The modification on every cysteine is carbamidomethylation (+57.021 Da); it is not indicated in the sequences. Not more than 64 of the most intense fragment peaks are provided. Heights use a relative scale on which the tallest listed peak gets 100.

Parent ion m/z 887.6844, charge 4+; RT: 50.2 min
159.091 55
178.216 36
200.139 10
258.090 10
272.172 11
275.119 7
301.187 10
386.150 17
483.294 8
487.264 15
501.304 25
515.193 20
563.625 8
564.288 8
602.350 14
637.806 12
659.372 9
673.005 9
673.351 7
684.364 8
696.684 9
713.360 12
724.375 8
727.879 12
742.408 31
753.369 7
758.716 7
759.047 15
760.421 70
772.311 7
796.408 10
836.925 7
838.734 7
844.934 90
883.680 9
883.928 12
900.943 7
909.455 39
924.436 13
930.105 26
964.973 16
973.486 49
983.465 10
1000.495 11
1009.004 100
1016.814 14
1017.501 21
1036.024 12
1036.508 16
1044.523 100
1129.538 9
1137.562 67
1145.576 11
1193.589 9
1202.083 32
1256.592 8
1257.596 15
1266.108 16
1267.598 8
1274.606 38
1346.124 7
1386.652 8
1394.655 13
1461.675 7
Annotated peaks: 159.091 (Imm-W); 200.139 (b2+); 258.090 (internal PC); 272.172 (y2+); 301.187 (b3+); 386.150 (internal PCQ); 483.294 (b5-H2O+); 487.264 (y4+); 501.304 (b5+); 515.193 (internal PCQE); 563.625 (y14+++); 602.350 (b6+); 637.806 (b12++); 659.372 (b7+); 673.005 (y17+++); 684.364 (y11++); 696.684 (y18+++); 713.360 (y6+); 727.879 (y12++); 742.408 (b8-H2O+); 758.716 (y19+++); 759.047 (y19+++ isotope); 760.421 (b8+); 772.311 (internal PCQEWA); 796.408 (y13++); 844.934 (y14++); 900.943 (y15-NH3++); 909.455 (y15++); 930.105 (y23+++); 964.973 (y16-NH3++); 973.486 (y16++); 1009.004 (y17++); 1017.501 (b10+); 1044.523 (y18++); 1137.562 (y19++); 1202.083 (y20++); 1256.592 (b12-H2O+); 1266.108 (y21++); 1274.606 (b12+); 1346.124 (y22++); 1394.655 (y23++)
Top hit: KATTVTGTPCQEWAAQEPHSHRIFTPETNPR
Certainty: 0.99
Modifications: only the fixed ones
Bonds covered: 21 of 30
From protein: Plasminogen (PLG, P12545)
Position in protein: 493-523
Observed mass: 3546.708 Da
Order not fixed by the main ion series: K1-A2, T4-V5, H21-T25, P26-E27, T28-N29, P30-R31

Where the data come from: This sample is of Macaca mulatta origin. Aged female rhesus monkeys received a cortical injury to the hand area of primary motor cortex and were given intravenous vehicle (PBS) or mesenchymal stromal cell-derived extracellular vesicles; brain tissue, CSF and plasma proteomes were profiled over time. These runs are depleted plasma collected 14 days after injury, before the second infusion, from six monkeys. Recorded for this sample: material: depleted plasma; health: cortical injury of primary motor cortex; time: 14 days after injury (before second infusion). Protein digestion was performed with trypsin. Acquisition details: instrument Orbitrap Fusion Lumos, fragmentation HCD.